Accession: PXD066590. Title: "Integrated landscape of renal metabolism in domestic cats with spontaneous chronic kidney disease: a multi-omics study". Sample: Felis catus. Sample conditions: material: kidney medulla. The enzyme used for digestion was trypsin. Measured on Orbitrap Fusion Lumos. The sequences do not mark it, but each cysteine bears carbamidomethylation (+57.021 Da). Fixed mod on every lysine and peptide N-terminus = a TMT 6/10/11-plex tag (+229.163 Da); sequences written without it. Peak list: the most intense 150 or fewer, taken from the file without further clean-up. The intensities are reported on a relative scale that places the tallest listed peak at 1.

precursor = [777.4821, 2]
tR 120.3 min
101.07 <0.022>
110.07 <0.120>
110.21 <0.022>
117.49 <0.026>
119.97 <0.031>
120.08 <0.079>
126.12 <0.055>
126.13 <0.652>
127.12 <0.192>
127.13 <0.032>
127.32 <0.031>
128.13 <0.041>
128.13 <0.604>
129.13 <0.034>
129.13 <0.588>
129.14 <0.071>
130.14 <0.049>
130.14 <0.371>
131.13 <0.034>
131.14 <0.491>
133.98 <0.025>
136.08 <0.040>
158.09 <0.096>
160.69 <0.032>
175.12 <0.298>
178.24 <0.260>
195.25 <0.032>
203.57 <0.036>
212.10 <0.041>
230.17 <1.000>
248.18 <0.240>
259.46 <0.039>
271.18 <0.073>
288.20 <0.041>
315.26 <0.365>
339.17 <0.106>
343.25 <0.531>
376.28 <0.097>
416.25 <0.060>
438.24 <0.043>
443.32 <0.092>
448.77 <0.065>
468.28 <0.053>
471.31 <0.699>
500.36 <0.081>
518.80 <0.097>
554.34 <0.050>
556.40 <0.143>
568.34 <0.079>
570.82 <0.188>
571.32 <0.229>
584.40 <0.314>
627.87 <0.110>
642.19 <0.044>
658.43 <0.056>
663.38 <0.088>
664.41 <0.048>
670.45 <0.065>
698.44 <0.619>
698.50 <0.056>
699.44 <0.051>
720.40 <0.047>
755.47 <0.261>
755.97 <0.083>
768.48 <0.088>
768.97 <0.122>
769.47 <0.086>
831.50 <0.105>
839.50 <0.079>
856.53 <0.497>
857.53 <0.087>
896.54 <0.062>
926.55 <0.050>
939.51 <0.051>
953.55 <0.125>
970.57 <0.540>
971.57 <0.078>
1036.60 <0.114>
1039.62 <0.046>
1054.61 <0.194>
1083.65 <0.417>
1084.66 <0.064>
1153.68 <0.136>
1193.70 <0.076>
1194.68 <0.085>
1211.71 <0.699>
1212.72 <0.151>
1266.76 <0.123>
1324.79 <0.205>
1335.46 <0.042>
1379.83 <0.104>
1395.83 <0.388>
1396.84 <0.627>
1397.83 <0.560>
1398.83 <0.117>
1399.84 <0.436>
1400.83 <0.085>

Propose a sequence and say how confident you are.
1) IQINPTGTVLLR - 0.99

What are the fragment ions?
mz,ion
175.12,y1
288.20,y2
500.36,y4
658.43,y6
856.53,y8
970.57,y9
1083.65,y10
1211.71,y11
343.25,b1
471.31,b2
584.40,b3
698.44,b4
896.54,b6
953.55,b7
1054.61,b8
1153.68,b9
1266.76,b10
158.09,y1-17
271.18,y2-17
839.50,y8-17
1193.70,y11-18
1194.68,y11-17
1036.60,b8-18
315.26,a1
443.32,a2
556.40,a3
670.45,a4
768.48,prec-18(2+)
768.97,prec-17(2+)
212.10,int(NP)
230.17,whole tag
126.12,reporter
126.13,reporter
127.12,reporter
127.13,reporter
128.13,reporter
128.13,reporter
129.13,reporter
129.13,reporter
129.14,reporter
130.14,reporter
130.14,reporter
131.13,reporter
131.14,reporter
699.44,b4 M+1
769.47,prec-17(2+) M+1
857.53,y8 M+1
971.57,y9 M+1
1084.66,y10 M+1
1212.72,y11 M+1

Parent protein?
Alpha-galactosidase (GLA, A0ABI7Y955), residues 410 to 421.

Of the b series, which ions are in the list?
b1, b2, b3, b4, b6, b7, b8, b9 and b10.